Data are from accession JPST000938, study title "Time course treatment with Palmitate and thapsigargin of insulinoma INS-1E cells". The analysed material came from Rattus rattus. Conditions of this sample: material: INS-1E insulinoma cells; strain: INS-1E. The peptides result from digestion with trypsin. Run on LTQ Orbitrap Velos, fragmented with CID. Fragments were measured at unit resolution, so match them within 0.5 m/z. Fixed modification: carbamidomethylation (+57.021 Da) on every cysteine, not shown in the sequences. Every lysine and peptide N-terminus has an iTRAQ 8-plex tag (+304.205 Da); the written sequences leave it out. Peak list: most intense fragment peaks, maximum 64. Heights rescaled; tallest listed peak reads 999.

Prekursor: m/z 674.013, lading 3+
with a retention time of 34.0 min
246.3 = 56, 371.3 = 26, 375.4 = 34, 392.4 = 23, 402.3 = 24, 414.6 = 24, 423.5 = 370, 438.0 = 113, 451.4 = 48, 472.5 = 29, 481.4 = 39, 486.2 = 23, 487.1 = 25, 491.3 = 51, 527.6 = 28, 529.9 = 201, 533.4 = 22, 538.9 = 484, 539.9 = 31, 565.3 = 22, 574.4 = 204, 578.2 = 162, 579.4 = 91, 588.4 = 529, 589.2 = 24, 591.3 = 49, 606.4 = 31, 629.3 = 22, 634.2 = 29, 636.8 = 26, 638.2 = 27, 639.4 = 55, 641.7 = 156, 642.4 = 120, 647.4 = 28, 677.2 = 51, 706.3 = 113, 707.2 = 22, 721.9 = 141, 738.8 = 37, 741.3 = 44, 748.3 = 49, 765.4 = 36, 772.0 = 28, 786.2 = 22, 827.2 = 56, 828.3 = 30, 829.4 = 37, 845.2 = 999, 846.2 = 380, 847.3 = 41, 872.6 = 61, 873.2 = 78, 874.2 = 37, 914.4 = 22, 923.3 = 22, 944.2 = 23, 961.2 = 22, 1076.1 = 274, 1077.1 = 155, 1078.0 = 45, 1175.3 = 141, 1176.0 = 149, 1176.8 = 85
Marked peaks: y4 at 491.3 | y5 at 578.2 | y6 at 677.2 | y7 at 748.3 | y8 at 845.2 | y8++ at 423.5 | b1 at 392.4 | b3 at 591.3 | b4 at 706.3 | b6++ at 438.0 | b8++ at 538.9 | b9++ at 588.4 | b10++ at 636.8 | b12++ at 721.9 | b13++ at 765.4 | b14++ at 829.4 | b8-H2O++ or y10++ at 529.9 | b4 13C at 707.2 | y8 13C at 846.2
Assignment: SAQDPASDVPAVSQSTR (confidence 99%)
Modified residues: only the fixed ones
Share of listed intensity explained: 60%
Bonds covered: 11 of 16
From protein: Adenomatous polyposis coli protein (Apc, P70478)
Neutral mass: 2019.017 Da